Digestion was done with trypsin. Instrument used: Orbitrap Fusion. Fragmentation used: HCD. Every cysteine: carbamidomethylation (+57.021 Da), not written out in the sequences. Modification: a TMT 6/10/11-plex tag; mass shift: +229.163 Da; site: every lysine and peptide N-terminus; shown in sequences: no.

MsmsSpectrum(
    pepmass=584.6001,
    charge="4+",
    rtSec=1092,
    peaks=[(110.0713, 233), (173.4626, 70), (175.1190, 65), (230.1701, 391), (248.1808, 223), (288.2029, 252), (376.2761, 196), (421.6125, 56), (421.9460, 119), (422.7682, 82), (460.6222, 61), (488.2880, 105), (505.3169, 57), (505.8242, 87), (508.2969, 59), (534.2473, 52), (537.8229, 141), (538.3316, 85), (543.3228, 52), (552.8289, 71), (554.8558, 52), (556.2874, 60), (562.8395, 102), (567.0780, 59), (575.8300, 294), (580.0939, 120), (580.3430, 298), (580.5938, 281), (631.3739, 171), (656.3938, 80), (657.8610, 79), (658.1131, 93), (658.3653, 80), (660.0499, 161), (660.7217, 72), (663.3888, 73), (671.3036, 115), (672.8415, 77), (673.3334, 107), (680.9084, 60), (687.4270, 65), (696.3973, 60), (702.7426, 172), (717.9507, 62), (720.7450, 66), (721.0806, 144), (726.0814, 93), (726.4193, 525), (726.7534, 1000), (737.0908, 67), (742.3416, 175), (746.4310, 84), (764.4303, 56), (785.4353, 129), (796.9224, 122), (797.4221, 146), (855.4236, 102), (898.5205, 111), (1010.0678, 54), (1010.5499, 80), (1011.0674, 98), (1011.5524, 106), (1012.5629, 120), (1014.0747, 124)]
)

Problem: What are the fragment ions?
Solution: 376.2761 y1 +K, 538.3316 y5(2+), 631.3739 y6(2+) +W, 680.9084 y7(2+) +V, 746.4310 y8(2+) +M, 660.0499 y10(3+) +KE, 422.7682 b3(2+) +QKE, 488.2880 b4(2+) +M, 537.8229 b5(2+) +V, 580.0939 precursor-H2O(4+), 580.3430 precursor-NH3(4+), 230.1701 whole tag, 580.5938 precursor-NH3(4+) isotope

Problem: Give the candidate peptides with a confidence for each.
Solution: QKEMVWNNNKK
ID confidence: high, 99%